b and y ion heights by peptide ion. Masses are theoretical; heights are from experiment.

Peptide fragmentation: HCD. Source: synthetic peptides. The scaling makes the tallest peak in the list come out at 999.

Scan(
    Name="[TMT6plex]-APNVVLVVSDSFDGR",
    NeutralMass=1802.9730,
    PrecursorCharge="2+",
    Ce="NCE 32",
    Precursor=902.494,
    mzs=[175.119, 232.140, 301.207, 512.303, 581.268, 611.371, 710.440, 752.394, 783.327, 823.524, 882.395, 922.592, 981.464, 1021.661, 1094.548, 1108.693, 1193.616, 1223.720, 1292.684, 1406.727, 1503.780, 1572.847],
    intensities=[100, 729, 999, 60, 589, 180, 250, 90, 130, 210, 190, 220, 150, 150, 250, 50, 210, 310, 50, 40, 729, 250],
    label=["y1", "y2", "b1", "b3", "y5", "b4", "b5", "y14^2", "y7", "b6", "y8", "b7", "y9", "b8", "y10", "b9", "y11", "b10", "y12", "y13", "y14", "b13"]
)

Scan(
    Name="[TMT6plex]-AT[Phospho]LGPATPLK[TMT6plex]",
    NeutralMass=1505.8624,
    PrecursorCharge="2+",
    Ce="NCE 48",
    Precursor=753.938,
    mzs=[301.207, 376.276, 482.221, 489.360, 586.413, 652.327, 687.460, 758.497, 855.550, 912.572],
    intensities=[809, 999, 20, 160, 689, 20, 90, 10, 40, 20],
    label=["b1", "y1", "b2", "y2", "y3", "b4", "y4", "y5", "y6", "y7"]
)

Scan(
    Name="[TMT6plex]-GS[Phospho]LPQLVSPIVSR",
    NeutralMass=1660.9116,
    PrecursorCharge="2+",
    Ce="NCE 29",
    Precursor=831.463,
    mzs=[175.119, 262.151, 287.192, 361.219, 454.190, 474.303, 567.274, 571.356, 658.388, 757.457, 792.385, 870.541, 905.469, 998.599, 1004.538, 1091.570, 1095.652, 1208.736, 1301.707, 1400.775],
    intensities=[170, 80, 160, 70, 330, 20, 160, 190, 410, 150, 70, 100, 90, 40, 180, 40, 999, 430, 30, 30],
    label=["y1", "y2", "b1", "y3", "b2", "y4", "b3", "y5", "y6", "y7", "b5", "y8", "b6", "y9", "b7", "b8", "y10", "y11", "b10", "b11"]
)

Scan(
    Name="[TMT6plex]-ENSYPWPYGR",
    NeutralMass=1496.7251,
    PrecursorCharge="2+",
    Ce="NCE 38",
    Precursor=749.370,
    mzs=[175.119, 232.140, 339.672, 359.213, 395.204, 473.256, 492.257, 560.288, 678.336, 723.351, 775.389, 820.404, 938.452, 1006.483, 1025.484, 1139.527, 1323.621],
    intensities=[430, 160, 20, 440, 50, 240, 490, 689, 100, 999, 509, 140, 100, 310, 100, 180, 50],
    label=["y1", "y2", "y5^2", "b1", "y3", "b2", "y4", "b3", "y5", "b4", "y6", "b5", "y7", "b6", "y8", "y9", "b9"]
)